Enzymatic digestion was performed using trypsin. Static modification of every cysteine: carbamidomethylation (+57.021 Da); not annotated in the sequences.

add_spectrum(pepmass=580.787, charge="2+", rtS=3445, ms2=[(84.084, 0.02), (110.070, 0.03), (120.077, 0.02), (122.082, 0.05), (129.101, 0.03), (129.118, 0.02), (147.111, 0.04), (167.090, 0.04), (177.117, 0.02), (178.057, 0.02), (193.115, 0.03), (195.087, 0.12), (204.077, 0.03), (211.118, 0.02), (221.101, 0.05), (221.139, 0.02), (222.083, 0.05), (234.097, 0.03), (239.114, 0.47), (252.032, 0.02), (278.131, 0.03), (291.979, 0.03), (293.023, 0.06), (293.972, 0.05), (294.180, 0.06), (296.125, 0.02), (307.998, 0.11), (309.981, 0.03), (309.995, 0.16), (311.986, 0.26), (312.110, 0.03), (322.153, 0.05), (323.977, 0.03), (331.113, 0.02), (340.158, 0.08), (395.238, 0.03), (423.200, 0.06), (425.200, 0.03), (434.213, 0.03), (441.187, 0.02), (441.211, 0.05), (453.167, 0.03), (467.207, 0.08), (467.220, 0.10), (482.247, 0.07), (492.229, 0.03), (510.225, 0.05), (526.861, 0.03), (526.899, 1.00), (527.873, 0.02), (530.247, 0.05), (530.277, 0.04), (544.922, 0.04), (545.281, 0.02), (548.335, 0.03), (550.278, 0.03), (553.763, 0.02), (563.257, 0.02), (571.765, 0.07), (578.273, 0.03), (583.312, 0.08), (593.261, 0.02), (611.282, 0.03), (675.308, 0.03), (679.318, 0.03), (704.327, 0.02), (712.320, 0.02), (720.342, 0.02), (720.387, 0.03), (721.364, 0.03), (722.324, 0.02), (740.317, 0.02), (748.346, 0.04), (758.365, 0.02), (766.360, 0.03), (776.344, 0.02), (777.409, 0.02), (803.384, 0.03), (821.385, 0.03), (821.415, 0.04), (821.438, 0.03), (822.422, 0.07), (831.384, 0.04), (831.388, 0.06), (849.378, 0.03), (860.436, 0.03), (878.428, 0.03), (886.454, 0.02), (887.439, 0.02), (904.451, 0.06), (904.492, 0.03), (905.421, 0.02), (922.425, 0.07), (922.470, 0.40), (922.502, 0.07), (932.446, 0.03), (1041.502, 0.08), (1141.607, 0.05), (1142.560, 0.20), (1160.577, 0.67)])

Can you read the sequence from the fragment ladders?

For the precursor at m/z 580.787 in charge state 2+, the neutral mass is 1159.559 Da.

y series, C-terminal end first, starting from the mass of water plus a proton (19.018):
y1 147.111: +128.093 = K
y2 294.180: +147.069 = F
y 583.312: +289.132 = a gap, not read here
y 821.415: +238.103 = perhaps H + T (order unknown)
y 922.470: +101.055 = T
Intact peptide (MH+) less the final y ion: 238.10 = perhaps H + T (order unknown)

b series | from N-terminus | start H+ (1.007):
b2 239.114: +238.107 = perhaps H + T (order unknown)
b3 340.158: +101.044 = T
b4 441.211: +101.053 = T
b5 578.273: +137.062 = H
b6 679.318: +101.045 = T
b7 766.360: +87.042 = S
Beyond the last b ion, up to the whole peptide (MH+, less water): 376.20 = a gap, not read here

b 766.360 plus y 294.180 differs from the neutral mass plus two protons by 101.03 = T

Together the steps give [238.107 Da]TTHTSTFK, with each open stretch written as its mass.

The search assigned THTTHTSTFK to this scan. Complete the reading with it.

The gap of 238.107 is TH, calculated 238.107.
Total: 1159.562 Da calculated, 1159.559 Da from the precursor.

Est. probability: 99%
Fragment matches: 1160.577 -> prec, 239.114 -> b2, 922.470 -> y8, 583.312 -> y5, 340.158 -> b3, 1041.502 -> y9-18, 423.200 -> b4-18, 904.451 -> y8-18, 294.180 -> y2, 441.211 -> b4, 221.101 -> b2-18, 322.153 -> b3-18, 147.111 -> y1, 821.415 -> y7, 748.346 -> b7-18, 679.318 -> b6, 129.101 -> y1-18, 110.070 -> immonium H, 425.200 -> b8-18^2, 849.378 -> b8-18, 766.360 -> b7, 550.278 -> a5, 578.273 -> b5, 211.118 -> a2, 905.421 -> y8-17